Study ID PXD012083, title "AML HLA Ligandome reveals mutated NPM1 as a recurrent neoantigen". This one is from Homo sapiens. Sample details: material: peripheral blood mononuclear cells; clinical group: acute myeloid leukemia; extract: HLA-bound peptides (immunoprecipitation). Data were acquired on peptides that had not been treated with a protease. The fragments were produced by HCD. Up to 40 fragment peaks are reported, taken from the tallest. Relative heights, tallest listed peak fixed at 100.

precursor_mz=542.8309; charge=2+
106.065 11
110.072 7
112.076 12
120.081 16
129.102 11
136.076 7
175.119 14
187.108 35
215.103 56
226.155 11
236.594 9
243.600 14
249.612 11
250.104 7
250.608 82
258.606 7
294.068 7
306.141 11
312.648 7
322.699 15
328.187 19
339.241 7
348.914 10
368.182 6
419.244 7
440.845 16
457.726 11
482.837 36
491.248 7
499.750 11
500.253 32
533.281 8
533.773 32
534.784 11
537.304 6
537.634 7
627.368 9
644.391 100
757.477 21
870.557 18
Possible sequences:
1) DVLIPKIMR [0.99]
Modified residues: none | Formula: C49H89N13O12S | Monoisotopic mass: 1083.6474 Da | Explained intensity: 43% | Protein match: COX assembly mitochondrial protein homolog (CMC1, Q7Z7K0) | Residues: 16-24 | Protein's organism: Homo sapiens | Neutral mass: 1083.647 Da | Residues the ladder does not order: D1-V2, P5-K6, I7-M8
Interpreted peaks:
m/z 175.119: y1
m/z 419.244: y3
m/z 644.391: y5
m/z 322.699: y5 2+
m/z 757.477: y6
m/z 870.557: y7
m/z 215.103: b2
m/z 328.187: b3
m/z 627.368: y5-NH3
m/z 187.108: a2
m/z 226.155: internal PK
m/z 339.241: internal IPK